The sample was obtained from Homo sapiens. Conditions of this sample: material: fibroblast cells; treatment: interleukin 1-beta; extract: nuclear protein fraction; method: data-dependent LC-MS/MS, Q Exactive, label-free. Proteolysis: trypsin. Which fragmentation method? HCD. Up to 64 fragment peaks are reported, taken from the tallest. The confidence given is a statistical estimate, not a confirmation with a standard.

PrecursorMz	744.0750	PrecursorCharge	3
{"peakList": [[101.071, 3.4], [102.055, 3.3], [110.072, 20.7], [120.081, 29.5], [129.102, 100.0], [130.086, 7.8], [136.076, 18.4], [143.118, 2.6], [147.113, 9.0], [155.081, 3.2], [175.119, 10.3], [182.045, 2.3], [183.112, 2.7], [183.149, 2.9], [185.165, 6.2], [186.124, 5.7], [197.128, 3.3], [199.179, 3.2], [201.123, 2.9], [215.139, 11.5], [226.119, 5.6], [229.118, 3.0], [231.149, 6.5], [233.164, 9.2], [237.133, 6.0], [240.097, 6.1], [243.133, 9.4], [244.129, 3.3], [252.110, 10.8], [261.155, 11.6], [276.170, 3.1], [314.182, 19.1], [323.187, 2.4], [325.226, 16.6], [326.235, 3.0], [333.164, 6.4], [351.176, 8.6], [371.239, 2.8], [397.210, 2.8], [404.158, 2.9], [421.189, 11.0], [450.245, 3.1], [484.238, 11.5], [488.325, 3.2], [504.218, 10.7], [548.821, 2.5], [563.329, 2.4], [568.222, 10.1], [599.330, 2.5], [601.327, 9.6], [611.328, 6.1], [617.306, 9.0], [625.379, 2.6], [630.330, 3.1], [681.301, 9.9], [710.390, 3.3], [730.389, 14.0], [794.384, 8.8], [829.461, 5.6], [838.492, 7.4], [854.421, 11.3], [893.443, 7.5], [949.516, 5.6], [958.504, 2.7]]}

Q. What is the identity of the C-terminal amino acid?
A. Lysine (K)

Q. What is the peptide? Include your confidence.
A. KFLVHNVKELEVLLM[Oxidation]C[Carbamidomethyl]NK
Match confidence: confident
Next best: n/a

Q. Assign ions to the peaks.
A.
ion	m/z
imm. E	102.06
imm. H	110.07
imm. F	120.08
y1-H2O	129.10
y1-NH3	130.09
y1	147.11
b3-H2O++	186.12
y2-NH3	244.13
y2	261.16
b2	276.17
int. VHN	351.18
b3-H2O	371.24
y3-NH3	404.16
y3	421.19
int. VHNV	450.25
b4	488.33
y4	568.22
y5-CH4SO	617.31
b5	625.38
y5	681.30
b12-NH3++	710.39
y6-CH4SO	730.39
y6	794.38
y7-CH4SO	829.46
b7	838.49
y7	893.44
y8-CH4SO	958.50

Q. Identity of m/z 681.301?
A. For m/z 681.301, the assignment is y5: the last 5 residues (LMCNK), charge 1+.